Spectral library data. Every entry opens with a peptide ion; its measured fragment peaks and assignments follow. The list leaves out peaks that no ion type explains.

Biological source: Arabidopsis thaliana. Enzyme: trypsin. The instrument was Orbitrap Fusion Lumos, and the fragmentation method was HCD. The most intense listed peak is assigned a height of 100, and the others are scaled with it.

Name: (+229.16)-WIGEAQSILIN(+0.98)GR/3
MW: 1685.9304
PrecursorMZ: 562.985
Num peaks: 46
158.093 3 y1-NH3
173.129 8 int SI-CO
175.119 7 y1
187.072 5 int GE
198.087 9 int QS-H2O
199.181 6 int IL-CO
200.103 9 int AQ
201.123 4 int SI
215.114 2 y2-NH3
216.098 2 int QS
227.176 3 int IL
230.170 11 tag ion
232.141 79 y2
314.208 2 int SIL
329.157 3 y3-H2O
330.141 8 y3-NH3
347.168 49 y3
378.225 2 y7-H2O^2
388.255 3 a1
416.250 15 b1
442.253 2 y8-H2O^2
443.225 3 y4-NH3
460.252 48 y4
478.264 1 y9-NH3^2
501.336 1 a2
529.334 22 b2
556.311 2 y5-NH3
573.336 62 y5
586.356 22 b3
686.420 18 y6
715.398 100 b4
755.445 1 y7-H2O
758.441 4 a5
768.425 2 b5-H2O
773.452 34 y7
786.436 43 b5
884.486 5 y8-NH3
886.498 3 a6
901.509 4 y8
914.494 16 b6
973.535 3 a7
983.515 30 b7-H2O
1001.526 21 b7
1096.595 2 b8-H2O
1097.593 4 b8-NH3
1114.607 4 b8
Probability correct: 99%